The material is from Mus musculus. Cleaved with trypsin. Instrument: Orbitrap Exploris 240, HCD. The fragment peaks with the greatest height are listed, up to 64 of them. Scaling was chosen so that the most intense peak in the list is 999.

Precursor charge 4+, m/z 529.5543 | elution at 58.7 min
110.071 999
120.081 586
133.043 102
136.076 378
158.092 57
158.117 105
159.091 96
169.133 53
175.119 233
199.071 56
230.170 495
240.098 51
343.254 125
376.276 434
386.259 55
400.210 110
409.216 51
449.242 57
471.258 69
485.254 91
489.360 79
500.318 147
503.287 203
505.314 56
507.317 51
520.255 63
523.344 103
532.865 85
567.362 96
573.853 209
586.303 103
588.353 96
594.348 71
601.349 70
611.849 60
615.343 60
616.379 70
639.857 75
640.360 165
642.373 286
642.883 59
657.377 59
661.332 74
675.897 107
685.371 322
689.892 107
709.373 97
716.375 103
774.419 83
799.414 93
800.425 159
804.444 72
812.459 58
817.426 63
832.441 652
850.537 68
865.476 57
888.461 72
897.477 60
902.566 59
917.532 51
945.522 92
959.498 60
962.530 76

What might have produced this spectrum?
#1 [TMT6plex]-IC[Carbamidomethyl]LTDHFK[TMT6plex]PLWAR 99%

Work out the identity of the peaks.
110.071: imm H
832.441: b5
120.081: imm F
230.170: intact tag
642.373: y5
175.119: y1
573.853: y7(2+)
503.287: b2
500.318: y6(2+)
343.254: b1
133.043: imm C(cam)
159.091: imm W
485.254: b6(2+)
962.530: b12-NH3(2+)
804.444: a5
158.092: y1-NH3